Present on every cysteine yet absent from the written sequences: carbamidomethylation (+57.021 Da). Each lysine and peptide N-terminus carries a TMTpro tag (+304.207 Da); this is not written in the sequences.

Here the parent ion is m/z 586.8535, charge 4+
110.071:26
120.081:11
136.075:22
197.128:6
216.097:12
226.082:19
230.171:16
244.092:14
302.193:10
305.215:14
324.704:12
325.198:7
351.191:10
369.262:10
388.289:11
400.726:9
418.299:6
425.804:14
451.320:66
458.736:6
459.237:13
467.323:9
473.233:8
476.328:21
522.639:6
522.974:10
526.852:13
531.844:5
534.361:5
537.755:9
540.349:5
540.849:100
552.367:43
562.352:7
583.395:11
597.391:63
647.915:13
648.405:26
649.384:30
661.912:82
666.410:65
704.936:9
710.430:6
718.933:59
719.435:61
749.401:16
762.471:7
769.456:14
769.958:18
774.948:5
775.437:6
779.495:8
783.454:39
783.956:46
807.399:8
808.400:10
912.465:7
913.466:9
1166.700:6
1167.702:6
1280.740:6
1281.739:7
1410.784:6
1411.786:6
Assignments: 451.320 -> y1+; 552.367 -> y2+; 666.410 -> y3+; 779.495 -> y4+; 369.262 -> b1++; 425.804 -> b2++; 476.328 -> b3++; 540.849 -> b4++; 597.391 -> b5++; 661.912 -> b6++; 718.933 -> b7++; 783.454 -> b8++; 534.361 -> y2-H2O+; 648.405 -> y3-H2O+; 649.384 -> y3-NH3+; 324.704 -> y3-H2O++; 325.198 -> y3-NH3++; 762.471 -> y4-NH3+; 467.323 -> b3-H2O++; 531.844 -> b4-H2O++; 774.948 -> b8-NH3++; 216.097 -> internal-NT; 226.082 -> internal-EN-H2O; 244.092 -> internal-EN; 305.215 -> tag ion; 719.435 -> b7++ isotope; 783.956 -> b8++ isotope
Candidate peptides:
#1 KLTELENELNTK	confident, 99%
Modifications: only the fixed ones
Molecular formula: C85[13C]21H181N19[15N]6O32
Monoisotopic mass: 2343.3831 Da
Mass error: +0.8 ppm
Share of listed intensity explained: 70%
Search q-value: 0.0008
Organism: Homo sapiens

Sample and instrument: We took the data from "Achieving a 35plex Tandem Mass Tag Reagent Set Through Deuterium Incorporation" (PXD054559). Taxonomy: Homo sapiens. Sample details: material: cells. Proteins were cut into peptides with trypsin. The fragments were produced by HCD.